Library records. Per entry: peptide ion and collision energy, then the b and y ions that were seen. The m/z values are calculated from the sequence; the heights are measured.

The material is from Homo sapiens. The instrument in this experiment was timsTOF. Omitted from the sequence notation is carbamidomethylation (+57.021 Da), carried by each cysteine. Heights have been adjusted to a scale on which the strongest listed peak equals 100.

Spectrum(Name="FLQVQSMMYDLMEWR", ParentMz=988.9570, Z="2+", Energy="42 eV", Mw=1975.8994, ms2=[(261.160,34,"b2"),(361.198,95,"y2"),(389.218,100,"b3"),(488.287,66,"b4"),(490.241,26,"y3"),(616.345,30,"b5"),(621.281,67,"y4"),(703.377,47,"b6"),(734.365,52,"y5"),(834.418,47,"b7"),(849.392,41,"y6"),(965.458,52,"b8"),(1012.456,60,"y7"),(1143.496,31,"y8"),(1274.537,69,"y9"),(1356.633,26,"b11"),(1361.569,36,"y10"),(1489.627,34,"y11"),(1588.696,63,"y12")])

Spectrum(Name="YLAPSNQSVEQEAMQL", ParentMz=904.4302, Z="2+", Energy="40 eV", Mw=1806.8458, ms2=[(260.160,100,"y2"),(348.192,53,"b3"),(462.238,76,"y4"),(532.277,77,"b5"),(591.281,67,"y5"),(719.339,86,"y6"),(774.378,76,"b7"),(848.382,46,"y7"),(861.410,47,"b8"),(960.479,73,"b9"),(1034.482,52,"y9"),(1276.584,60,"y11"),(1417.659,56,"b13"),(1460.669,44,"y13"),(1548.700,79,"b14")])

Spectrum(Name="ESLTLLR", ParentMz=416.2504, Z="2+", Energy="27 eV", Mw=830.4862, ms2=[(288.203,44,"y2"),(401.287,73,"y3"),(502.335,100,"y4"),(615.419,38,"y5"),(702.451,21,"y6")])

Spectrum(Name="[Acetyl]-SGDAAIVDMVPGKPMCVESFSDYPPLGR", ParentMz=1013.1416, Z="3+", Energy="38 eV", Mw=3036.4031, ms2=[(232.140,41,"y2"),(302.098,31,"b3"),(373.135,17,"b4"),(442.277,34,"y4"),(444.173,100,"b5"),(539.330,73,"y5"),(557.257,92,"b6"),(656.325,53,"b7"),(702.393,75,"y6"),(771.352,41,"b8"),(817.420,17,"y7"),(836.381,49,"b16++"),(877.897,41,"y15++"),(902.392,53,"b9"),(904.452,27,"y8"),(941.945,45,"y16++"),(950.436,37,"b18++"),(970.456,32,"y17++"),(993.952,23,"b19++"),(1001.461,63,"b10"),(1018.982,63,"y18++"),(1051.521,24,"y9"),(1068.516,74,"y19++"),(1111.002,24,"b21++"),(1134.036,21,"y20++"),(1138.553,16,"y10"),(1168.516,13,"b22++"),(1191.550,52,"y21++"),(1241.084,62,"y22++"),(1250.047,13,"b23++"),(1267.595,34,"y11"),(1283.630,16,"b13"),(1297.626,26,"y23++"),(1298.574,15,"b24++"),(1333.145,30,"y24++"),(1511.723,11,"b15")])

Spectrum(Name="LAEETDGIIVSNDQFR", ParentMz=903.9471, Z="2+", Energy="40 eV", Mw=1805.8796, ms2=[(314.171,78,"b3"),(565.273,85,"y4"),(659.288,69,"b6"),(679.316,32,"y5"),(716.310,57,"b7"),(766.348,89,"y6"),(829.394,43,"b8"),(865.416,55,"y7"),(942.478,44,"b9"),(978.500,100,"y8"),(1041.546,57,"b10"),(1091.584,74,"y9"),(1148.606,37,"y10"),(1263.633,59,"y11")])

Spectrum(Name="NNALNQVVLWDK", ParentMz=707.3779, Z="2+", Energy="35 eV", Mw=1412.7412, ms2=[(229.093,17,"b2"),(262.140,27,"y2"),(300.130,62,"b3"),(413.214,38,"b4"),(448.219,72,"y3"),(527.257,16,"b5"),(561.303,100,"y4"),(655.316,9,"b6"),(660.372,67,"y5"),(754.384,17,"b7"),(759.440,33,"y6"),(853.453,10,"b8"),(887.499,20,"y7"),(966.537,11,"b9"),(1001.541,33,"y8"),(1114.625,33,"y9"),(1152.616,10,"b10"),(1185.663,18,"y10"),(1267.643,7,"b11")])

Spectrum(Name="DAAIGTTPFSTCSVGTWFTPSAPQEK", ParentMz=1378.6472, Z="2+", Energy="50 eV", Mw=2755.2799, ms2=[(501.267,91,"y4"),(756.389,100,"y7"),(857.436,69,"y8"),(1004.505,31,"y9"),(1291.632,74,"y11"),(1566.710,33,"b16")])

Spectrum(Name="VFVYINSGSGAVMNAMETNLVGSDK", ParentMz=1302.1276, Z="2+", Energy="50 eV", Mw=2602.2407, ms2=[(346.213,28,"b3"),(406.193,38,"y4"),(505.262,60,"y5"),(509.276,28,"b4"),(618.346,42,"y6"),(622.360,41,"b5"),(732.389,35,"y7"),(736.403,100,"b6"),(823.435,27,"b7"),(833.436,37,"y8"),(962.479,15,"y9"),(967.488,41,"b9"),(1024.510,31,"b10"),(1093.519,44,"y10"),(1095.547,39,"b11"),(1164.557,26,"y11"),(1194.615,26,"b12"),(1278.599,32,"y12"),(1409.640,22,"y13"),(1439.699,20,"b14"),(1510.736,31,"b15")])

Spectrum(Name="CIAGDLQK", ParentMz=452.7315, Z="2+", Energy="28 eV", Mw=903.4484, ms2=[(274.122,66,"b2"),(275.171,26,"y2"),(388.255,100,"y3"),(402.181,59,"b4"),(503.282,36,"y4"),(517.208,60,"b5"),(560.304,69,"y5"),(630.292,18,"b6"),(631.341,15,"y6"),(758.350,26,"b7")])

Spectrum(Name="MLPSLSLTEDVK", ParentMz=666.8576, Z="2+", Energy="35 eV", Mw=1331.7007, ms2=[(246.181,39,"y2"),(361.208,40,"y3"),(490.251,38,"y4"),(591.298,17,"y5"),(629.333,16,"b6"),(704.383,43,"y6"),(791.415,100,"y7"),(904.499,92,"y8"),(991.531,20,"y9"),(1088.583,46,"y10"),(1186.602,21,"b11"),(1201.667,22,"y11")])

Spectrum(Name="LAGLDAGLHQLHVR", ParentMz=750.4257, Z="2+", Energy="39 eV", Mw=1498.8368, ms2=[(242.150,98,"b3"),(355.234,100,"b4"),(411.246,97,"y3"),(524.330,55,"y4"),(598.320,42,"b7"),(652.389,35,"y5"),(711.404,30,"b8"),(789.448,63,"y6"),(848.462,43,"b9"),(902.532,64,"y7"),(959.553,28,"y8"),(1030.590,46,"y9"),(1089.605,45,"b11"),(1145.617,33,"y10"),(1226.664,31,"b12"),(1315.723,38,"y12"),(1325.732,50,"b13")])

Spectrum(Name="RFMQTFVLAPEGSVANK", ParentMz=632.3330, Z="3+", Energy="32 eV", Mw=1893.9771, ms2=[(332.193,84,"y3"),(332.665,29,"b5++"),(401.209,36,"y8++"),(406.200,55,"b6++"),(431.261,29,"y4"),(435.217,72,"b3"),(455.734,71,"b7++"),(512.276,49,"b8++"),(547.794,54,"b9++"),(563.276,32,"b4"),(575.315,39,"y6"),(664.324,52,"b5"),(704.357,24,"y7"),(801.410,83,"y8"),(811.392,72,"b6"),(872.447,100,"y9"),(910.460,62,"b7"),(985.531,31,"y10"),(1023.544,31,"b8"),(1084.600,21,"y11"),(1094.582,30,"b9")])